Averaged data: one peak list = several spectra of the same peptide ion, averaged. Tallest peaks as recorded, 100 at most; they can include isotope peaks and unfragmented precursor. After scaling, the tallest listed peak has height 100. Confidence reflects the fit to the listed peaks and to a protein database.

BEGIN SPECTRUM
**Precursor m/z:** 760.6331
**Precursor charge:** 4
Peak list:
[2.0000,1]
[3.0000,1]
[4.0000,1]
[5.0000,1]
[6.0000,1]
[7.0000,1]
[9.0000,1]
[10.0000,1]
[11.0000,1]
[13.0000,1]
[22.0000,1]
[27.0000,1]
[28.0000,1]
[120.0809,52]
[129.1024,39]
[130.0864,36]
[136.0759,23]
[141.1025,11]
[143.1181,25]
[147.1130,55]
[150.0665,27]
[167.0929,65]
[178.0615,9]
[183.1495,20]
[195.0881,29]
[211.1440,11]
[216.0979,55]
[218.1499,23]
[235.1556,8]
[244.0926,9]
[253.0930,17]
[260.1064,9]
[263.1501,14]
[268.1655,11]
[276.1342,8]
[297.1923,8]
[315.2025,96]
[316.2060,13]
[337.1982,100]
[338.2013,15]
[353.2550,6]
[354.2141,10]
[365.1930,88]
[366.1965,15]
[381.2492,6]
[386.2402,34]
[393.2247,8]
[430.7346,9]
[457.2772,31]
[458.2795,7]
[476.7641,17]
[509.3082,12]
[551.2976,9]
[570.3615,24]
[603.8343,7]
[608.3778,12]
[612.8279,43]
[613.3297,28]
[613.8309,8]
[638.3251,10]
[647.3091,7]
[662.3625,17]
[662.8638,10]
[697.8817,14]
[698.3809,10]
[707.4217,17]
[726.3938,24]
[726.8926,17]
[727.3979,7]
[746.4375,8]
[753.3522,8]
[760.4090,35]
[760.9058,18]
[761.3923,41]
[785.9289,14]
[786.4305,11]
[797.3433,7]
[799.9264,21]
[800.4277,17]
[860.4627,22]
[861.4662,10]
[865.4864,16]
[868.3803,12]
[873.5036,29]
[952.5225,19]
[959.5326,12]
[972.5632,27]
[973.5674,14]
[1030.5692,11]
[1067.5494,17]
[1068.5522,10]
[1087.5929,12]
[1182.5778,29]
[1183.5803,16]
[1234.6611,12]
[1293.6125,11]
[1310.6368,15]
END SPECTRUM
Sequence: GIGHPLGLQVHDVAGFMQDDSGTHLAAPAK (prob. 99%)
Modifications: none | Calculated mass: 3038.5032 Da | Protein: Xaa-Pro dipeptidase (pepQ, P21165) | Species: Escherichia coli | Order taken from the database: G1-H4, P5-V10, H11-D12, G22-T23
Marked peaks: 337.20 is a4, 315.20 is y3, 365.19 is b4, 167.09 is int. GH-CO, 147.11 is y1, 216.10 is int. QD-CO, 120.08 is imm F, 612.83 is b12++, 129.10 is y1-H2O, 130.09 is y1-NH3, 386.24 is y4, 457.28 is y5, 195.09 is int. GH, 1182.58 is y12, 613.33 is b12++ iso1, 972.56 is b10, 143.12 is a2, 570.36 is y6, 726.39 is b15++, 218.15 is y2, 799.93 is b16++, 183.15 is int. PL-CO, 952.52 is y10, 1067.55 is y11, 726.89 is b15++ iso1, 253.09 is int. HD, 662.36 is b13++, 707.42 is y7, 476.76 is y10++, 800.43 is b16++ iso1, 865.49 is y9, 1183.58 is y12 iso1, 366.20 is b4 iso1, 1310.64 is y13, 338.20 is a4 iso1, 973.57 is b10 iso1, 697.88 is b14++, 316.21 is y3 iso1, 608.38 is int. PLGLQV, 509.31 is int. PLGLQ, 268.17 is int. PLG, 211.14 is int. PL, 1293.61 is y13-NH3, 1068.55 is y11 iso1, 662.86 is b13++ iso1, 354.21 is y7++, 698.38 is b14++ iso1, 260.11 is int. MQ, 244.09 is int. QD, 613.83 is b12++ iso2, 393.22 is int. HLAA, 297.19 is y3-H2O, 276.13 is int. AGF, 458.28 is y5 iso1, 727.40 is b15++ iso2, 647.31 is y13-NH3++, 381.25 is int. PLGL

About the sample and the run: Organism(s): Escherichia coli. Fragmentation by HCD.